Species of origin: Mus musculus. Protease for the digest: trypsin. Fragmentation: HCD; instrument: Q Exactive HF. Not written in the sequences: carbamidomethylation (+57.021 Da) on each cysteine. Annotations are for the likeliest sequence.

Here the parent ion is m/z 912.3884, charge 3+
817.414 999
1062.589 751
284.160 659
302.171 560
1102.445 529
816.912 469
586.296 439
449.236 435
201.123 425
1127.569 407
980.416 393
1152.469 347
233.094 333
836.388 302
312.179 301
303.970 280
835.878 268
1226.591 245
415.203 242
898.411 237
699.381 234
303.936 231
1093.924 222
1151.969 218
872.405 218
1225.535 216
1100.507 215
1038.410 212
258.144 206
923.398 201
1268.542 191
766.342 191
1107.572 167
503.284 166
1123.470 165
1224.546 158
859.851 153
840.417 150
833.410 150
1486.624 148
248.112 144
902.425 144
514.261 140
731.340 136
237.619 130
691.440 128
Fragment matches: 312.179 -> y2, 449.236 -> y3, 586.296 -> y4, 699.381 -> y5, 1127.569 -> y9, 923.398 -> y15^2+, 980.416 -> y16^2+, 1102.445 -> y18^2+, 1151.969 -> y19^2+, 201.123 -> b2, 302.171 -> b3, 1093.924 -> y18-NH3^2+, 284.160 -> b3-H2O, 415.203 -> b4-H2O, 514.261 -> b5-H2O, 233.094 -> int. TM, 1152.469 -> y19^2+ iso1
First choice: SLTMVEDNEDDDEDGEELLHHHR
Chance of being right: 99%
Molecular formula: C110H167N33O47S | Mass error: +0.8 ppm | Explained intensity: 46% | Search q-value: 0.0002